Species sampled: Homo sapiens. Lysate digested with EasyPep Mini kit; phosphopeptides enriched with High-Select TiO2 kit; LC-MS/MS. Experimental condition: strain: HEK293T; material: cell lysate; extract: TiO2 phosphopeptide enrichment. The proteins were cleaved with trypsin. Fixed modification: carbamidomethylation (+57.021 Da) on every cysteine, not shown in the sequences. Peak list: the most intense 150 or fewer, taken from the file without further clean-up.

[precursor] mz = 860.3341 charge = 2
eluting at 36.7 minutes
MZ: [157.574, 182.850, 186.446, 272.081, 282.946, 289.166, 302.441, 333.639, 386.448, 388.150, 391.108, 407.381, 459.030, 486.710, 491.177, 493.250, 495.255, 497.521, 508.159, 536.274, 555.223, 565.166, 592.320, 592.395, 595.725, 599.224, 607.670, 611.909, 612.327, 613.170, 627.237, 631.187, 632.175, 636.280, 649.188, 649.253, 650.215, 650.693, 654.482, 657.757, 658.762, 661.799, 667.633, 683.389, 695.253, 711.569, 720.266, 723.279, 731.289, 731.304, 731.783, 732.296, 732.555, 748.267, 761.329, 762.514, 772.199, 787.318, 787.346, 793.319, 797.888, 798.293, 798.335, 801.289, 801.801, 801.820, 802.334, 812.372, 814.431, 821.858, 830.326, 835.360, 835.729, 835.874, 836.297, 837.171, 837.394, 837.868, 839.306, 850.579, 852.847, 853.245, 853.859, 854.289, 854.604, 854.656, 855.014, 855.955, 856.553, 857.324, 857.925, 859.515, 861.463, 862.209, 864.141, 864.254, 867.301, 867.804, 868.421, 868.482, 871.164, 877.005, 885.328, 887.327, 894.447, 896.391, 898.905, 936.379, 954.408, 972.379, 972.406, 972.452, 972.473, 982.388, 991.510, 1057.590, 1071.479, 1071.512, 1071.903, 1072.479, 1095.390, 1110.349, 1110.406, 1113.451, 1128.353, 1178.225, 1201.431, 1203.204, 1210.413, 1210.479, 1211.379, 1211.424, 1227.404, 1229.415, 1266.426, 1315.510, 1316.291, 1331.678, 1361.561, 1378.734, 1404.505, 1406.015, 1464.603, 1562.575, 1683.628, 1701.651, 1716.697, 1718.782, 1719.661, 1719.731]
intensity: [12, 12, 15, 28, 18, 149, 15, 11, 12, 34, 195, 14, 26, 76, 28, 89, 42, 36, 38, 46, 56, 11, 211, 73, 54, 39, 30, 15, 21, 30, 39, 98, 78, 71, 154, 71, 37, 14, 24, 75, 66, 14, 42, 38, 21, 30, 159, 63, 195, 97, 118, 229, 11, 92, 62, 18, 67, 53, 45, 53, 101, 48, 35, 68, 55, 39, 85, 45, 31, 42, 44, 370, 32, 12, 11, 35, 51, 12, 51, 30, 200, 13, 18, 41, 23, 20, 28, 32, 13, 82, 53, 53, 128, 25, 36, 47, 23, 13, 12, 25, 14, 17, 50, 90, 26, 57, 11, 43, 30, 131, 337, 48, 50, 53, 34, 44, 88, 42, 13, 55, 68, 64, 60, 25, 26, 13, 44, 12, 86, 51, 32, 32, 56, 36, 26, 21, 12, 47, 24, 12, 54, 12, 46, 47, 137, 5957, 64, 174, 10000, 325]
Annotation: y4 (493.250), y5 (592.320), y7 (972.406), y7++ (486.710), y8 (1071.479), y9++ (657.757), y10++ (731.289), b4 (649.188), b5 (748.267), b7 (1128.353), b8 (1227.404), b3-H2O (388.150), b4-H2O (631.187), b6-H2O (867.301), b9-H2O (1266.426), a5 (720.266), precursor (1719.661), y8 isotope (1072.479)
Shortlist:
- EEFY[+79.9663]VHY[+79.9663]VGFNR: 0.90
Mods: phosphorylation on Y4 and phosphorylation on Y7
Mass error: +0.3 ppm
Share of listed intensity explained: 48%
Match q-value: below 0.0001